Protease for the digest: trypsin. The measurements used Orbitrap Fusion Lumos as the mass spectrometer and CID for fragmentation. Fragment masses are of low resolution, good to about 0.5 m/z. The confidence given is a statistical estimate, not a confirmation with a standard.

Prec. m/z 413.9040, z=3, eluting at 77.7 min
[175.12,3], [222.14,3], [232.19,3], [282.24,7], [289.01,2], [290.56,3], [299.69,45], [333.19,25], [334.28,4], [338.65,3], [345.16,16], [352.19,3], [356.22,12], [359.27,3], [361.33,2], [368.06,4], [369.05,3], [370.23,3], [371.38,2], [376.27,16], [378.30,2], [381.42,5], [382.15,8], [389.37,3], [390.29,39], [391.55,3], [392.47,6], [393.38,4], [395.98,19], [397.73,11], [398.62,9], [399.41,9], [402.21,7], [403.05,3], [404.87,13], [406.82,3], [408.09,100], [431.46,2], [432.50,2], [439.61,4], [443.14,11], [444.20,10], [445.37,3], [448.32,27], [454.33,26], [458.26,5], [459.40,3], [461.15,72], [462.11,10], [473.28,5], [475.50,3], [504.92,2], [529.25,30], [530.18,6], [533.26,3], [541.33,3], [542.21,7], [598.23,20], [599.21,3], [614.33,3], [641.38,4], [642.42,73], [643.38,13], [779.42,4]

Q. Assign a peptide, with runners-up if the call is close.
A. [TMT6plex]-DLALHQTGR
Certainty: 99%
Competing matches: nothing close

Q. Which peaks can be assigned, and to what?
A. 175.12 [y1+] | 232.19 [y2+] | 299.69 [y5++] | 333.19 [y3+] | 345.16 [b1+] | 356.22 [y6++] | 390.29 [b5++] | 408.09 [precursor-H2O+++] | 443.14 [y4-H2O+] | 448.32 [y8++] | 454.33 [b6++] | 458.26 [b2+] | 461.15 [y4+] | 462.11 [y4+ isotope] | 529.25 [b3+] | 530.18 [b3+ isotope] | 533.26 [b8++] | 598.23 [y5+] | 599.21 [y5+ isotope] | 642.42 [b4+] | 643.38 [b4+ isotope] | 779.42 [b5+]

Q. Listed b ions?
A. b1, b2, b3, b4, b5, b6 and b8.